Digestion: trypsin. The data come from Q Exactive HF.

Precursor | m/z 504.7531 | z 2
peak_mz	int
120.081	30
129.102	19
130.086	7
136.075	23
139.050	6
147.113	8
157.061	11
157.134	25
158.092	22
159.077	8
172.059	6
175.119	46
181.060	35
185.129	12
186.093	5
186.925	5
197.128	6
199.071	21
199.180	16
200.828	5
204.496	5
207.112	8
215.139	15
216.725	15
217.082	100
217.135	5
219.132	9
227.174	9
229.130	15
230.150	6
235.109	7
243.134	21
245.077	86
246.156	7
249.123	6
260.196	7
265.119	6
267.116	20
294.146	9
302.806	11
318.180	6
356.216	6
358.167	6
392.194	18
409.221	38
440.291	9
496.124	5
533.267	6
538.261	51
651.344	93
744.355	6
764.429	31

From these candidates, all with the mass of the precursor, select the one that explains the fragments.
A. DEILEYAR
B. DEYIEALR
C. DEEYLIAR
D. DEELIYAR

(A)

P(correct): 0.99
Peak annotations: y1 +R 175.119; y2 +A 246.156; y3 +Y 409.221; y4 +E 538.261; y5 +L 651.344; y6 +I 764.429; b2 +DE 245.077; y1-NH3 158.092; y2-NH3 229.130; y3-NH3 392.194; a2 217.082; int. IL-CO 199.180; int. YA-CO 207.112; int. EI-CO 215.139; int. IL 227.174; int. YA 235.109; int. EI 243.134; int. EIL 356.216; imm. Y 136.075